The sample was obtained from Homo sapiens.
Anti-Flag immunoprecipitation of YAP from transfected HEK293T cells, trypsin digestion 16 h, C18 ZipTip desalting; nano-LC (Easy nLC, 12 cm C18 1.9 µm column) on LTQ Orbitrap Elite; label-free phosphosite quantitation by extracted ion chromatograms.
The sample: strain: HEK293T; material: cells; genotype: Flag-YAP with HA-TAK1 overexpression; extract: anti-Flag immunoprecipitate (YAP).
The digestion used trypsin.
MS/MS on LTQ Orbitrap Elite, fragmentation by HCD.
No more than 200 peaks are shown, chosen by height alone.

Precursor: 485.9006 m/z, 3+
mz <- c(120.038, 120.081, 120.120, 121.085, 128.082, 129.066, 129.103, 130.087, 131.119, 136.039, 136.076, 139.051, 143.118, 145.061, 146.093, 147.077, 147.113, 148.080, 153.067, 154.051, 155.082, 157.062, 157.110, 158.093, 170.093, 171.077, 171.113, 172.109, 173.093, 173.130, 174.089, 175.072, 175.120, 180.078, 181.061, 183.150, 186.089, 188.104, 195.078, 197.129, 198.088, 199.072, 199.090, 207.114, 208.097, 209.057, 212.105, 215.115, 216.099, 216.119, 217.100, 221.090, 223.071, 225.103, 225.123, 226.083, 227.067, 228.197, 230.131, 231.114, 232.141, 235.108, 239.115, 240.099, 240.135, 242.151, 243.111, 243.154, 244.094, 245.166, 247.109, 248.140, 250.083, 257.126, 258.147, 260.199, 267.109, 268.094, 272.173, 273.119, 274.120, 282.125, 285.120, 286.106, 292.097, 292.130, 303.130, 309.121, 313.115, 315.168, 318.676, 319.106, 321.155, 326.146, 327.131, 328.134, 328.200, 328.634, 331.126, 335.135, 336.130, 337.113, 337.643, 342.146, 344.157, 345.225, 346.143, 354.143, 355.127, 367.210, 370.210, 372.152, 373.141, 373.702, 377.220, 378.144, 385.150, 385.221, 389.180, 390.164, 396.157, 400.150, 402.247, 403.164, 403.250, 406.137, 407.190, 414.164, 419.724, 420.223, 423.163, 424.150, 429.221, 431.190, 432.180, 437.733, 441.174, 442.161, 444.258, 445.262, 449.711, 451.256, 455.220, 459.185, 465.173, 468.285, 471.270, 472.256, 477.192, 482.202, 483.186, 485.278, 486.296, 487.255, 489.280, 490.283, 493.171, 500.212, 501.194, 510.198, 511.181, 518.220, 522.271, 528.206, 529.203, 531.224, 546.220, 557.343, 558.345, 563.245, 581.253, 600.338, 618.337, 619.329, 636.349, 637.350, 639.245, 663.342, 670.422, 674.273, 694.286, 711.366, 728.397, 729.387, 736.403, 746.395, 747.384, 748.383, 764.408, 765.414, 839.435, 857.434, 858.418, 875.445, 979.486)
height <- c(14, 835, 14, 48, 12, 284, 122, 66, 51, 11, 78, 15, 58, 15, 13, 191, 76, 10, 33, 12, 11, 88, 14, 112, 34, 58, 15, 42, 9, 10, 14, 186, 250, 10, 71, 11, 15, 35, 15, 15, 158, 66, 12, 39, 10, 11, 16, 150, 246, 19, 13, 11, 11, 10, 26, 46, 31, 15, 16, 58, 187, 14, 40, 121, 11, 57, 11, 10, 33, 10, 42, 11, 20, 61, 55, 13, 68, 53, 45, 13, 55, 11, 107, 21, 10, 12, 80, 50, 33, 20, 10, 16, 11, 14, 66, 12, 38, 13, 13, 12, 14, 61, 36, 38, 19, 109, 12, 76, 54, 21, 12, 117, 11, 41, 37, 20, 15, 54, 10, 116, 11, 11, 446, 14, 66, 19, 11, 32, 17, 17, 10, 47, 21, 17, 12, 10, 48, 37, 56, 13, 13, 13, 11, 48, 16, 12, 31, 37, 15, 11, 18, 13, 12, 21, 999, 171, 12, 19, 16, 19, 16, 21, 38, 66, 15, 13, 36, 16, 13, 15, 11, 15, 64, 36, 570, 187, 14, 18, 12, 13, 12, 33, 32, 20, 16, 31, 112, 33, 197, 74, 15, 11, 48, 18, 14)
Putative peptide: SSQSSSQQFSGIGR
ID confidence: confident, 99%
Alternative assignments: nothing close
Modified residues: none; Theoretical neutral mass: 1454.6750 Da; Bond coverage: 11 of 13; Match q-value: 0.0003; From protein: Probable ATP-dependent RNA helicase DDX17 (DDX17, Q92841); Organism: Homo sapiens; Order taken from the database: S6-Q7
Identified fragments: 175.120 [y1+]; 232.141 [y2+]; 345.225 [y3+]; 402.247 [y4+]; 489.280 [y5+]; 636.349 [y6+]; 318.676 [y6++]; 764.408 [y7+]; 175.072 [b2+]; 303.130 [b3+]; 390.164 [b4+]; 477.192 [b5+]; 157.110 [y1-H2O+]; 158.093 [y1-NH3+]; 215.115 [y2-NH3+]; 328.200 [y3-NH3+]; 385.221 [y4-NH3+]; 471.270 [y5-H2O+]; 472.256 [y5-NH3+]; 618.337 [y6-H2O+]; 746.395 [y7-H2O+]; 747.384 [y7-NH3+]; 373.702 [y7-H2O++]; 875.445 [y8-NH3+]; 437.733 [y8-H2O++]; 157.062 [b2-H2O+]; 285.120 [b3-H2O+]; 286.106 [b3-NH3+]; 372.152 [b4-H2O+]; 373.141 [b4-NH3+]; 459.185 [b5-H2O+]; 546.220 [b6-H2O+]; 674.273 [b7-H2O+]; 147.077 [a2+]; 143.118 [int(GI-CO)]; 145.061 [int(SG)]; 171.113 [int(GI)]; 188.104 [int(SQ-CO)]; 198.088 [int(SQ-H2O)]; 207.114 [int(FS-CO)]; 216.099 [int(SQ)]; 235.108 [int(FS)]; 240.135 [int(SGI-H2O)]; 257.126 [int(QQ)]; 258.147 [int(SGI)]; 274.120 [int(FSG-H2O)]; 292.130 [int(FSG)]; 315.168 [int(SGIG)]; 326.146 [int(SQQ-H2O)]; 344.157 [int(SQQ)]; 431.190 [int(SSQQ)]; 120.081 [F immonium]; 121.085 [F immonium iso1]; 148.080 [a2+ iso1]; 199.090 [int(SQ-H2O) iso1]; 216.119 [y2-NH3+ iso1]; 217.100 [int(SQ) iso1]; 403.250 [y4+ iso1]; 490.283 [y5+ iso1]; 637.350 [y6+ iso1]; 748.383 [y7-NH3+ iso1]; 765.414 [y7+ iso1]